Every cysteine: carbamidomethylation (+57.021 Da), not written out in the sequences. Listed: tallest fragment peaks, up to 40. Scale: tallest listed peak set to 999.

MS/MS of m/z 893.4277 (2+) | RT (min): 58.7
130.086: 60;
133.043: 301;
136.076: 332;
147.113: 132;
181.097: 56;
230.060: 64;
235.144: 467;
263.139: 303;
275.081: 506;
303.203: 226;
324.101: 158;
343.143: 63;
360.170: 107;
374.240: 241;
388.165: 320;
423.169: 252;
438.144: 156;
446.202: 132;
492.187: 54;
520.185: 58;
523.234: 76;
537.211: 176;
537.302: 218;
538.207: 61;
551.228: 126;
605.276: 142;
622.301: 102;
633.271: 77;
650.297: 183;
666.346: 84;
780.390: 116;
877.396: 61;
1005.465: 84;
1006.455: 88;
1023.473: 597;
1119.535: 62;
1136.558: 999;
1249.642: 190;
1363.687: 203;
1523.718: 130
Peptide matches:
1. VYCNILENNEYAGVK [confident, 99%]
Mass error: +0.3 ppm | Explained intensity: 89% | Bond coverage: 11 of 14 | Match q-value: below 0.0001 | Source protein: NosD copper-binding protein (Esi_0395_0016, D7G073) | Measured neutral mass: 1784.841 Da
Annotation: 147.113 = y1, 303.203 = y3, 374.240 = y4, 537.302 = y5, 666.346 = y6, 780.390 = y7, 1023.473 = y9, 1136.558 = y10, 1249.642 = y11, 1363.687 = y12, 1523.718 = y13, 263.139 = b2, 423.169 = b3, 537.211 = b4, 650.297 = b5, 130.086 = y1-NH3, 877.396 = y8-NH3, 1005.465 = y9-H2O, 1119.535 = y10-NH3, 520.185 = b4-NH3, 633.271 = b5-NH3, 235.144 = a2, 622.301 = a5, 275.081 = int(CN), 324.101 = int(YC), 388.165 = int(CNI), 438.144 = int(YCN), 551.228 = int(YCNI), 133.043 = immonium C(cam), 136.076 = immonium Y

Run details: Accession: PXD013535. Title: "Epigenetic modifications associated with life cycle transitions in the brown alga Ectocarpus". The analysed material came from Ectocarpus siliculosus. Recorded for this sample: strain: Ec32; material: histones from isolated nuclei; extract: acid-extracted histones, SDS-PAGE gel band, protease digest. The proteins were cleaved with trypsin. Which instrument and fragmentation? Q Exactive HF-X and HCD.